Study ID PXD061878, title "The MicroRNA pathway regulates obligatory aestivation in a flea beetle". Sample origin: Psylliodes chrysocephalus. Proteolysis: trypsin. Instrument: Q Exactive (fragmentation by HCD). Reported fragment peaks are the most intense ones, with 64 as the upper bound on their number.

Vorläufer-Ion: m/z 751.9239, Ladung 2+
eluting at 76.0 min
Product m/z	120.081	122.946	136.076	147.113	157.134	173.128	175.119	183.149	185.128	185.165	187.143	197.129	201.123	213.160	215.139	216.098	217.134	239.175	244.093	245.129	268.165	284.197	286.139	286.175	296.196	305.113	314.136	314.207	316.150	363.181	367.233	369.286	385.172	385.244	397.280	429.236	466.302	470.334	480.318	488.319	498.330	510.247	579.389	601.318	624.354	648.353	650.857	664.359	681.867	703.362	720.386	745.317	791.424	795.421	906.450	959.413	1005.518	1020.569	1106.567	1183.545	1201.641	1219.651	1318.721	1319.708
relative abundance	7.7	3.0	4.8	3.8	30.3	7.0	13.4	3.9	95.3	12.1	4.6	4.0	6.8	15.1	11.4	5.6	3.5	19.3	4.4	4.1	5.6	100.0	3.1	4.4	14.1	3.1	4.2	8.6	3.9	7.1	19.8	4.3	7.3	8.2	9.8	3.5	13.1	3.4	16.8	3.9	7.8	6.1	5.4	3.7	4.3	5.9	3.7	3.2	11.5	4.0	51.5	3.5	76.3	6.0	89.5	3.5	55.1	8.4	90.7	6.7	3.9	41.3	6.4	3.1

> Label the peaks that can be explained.
120.081 Imm-F
157.134 a2
173.128 int(TV-CO)
175.119 y1
185.128 b2
185.165 int(LV-CO)
187.143 int(LT-CO)
197.129 int(LT-H2O)
201.123 int(TV)
213.160 int(LV)
215.139 int(LT)
284.197 b3
286.139 int(VDA)
296.196 int(VLT-H2O)
314.207 int(VLT)
316.150 int(TVD)
363.181 y3
369.286 a4
397.280 b4
429.236 int(LTVD)
470.334 a5
480.318 b5-H2O
498.330 b5
510.247 y4
579.389 b6-H2O
601.318 y11-H2O++
650.857 y12-H2O++
703.362 y6-NH3
720.386 y6
791.424 y7
906.450 y8
1005.518 y9
1106.567 y10
1201.641 y11-H2O
1219.651 y11
1318.721 y12

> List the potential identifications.
ALVLTVDAPIFGMR
Confidence in the match: 0.99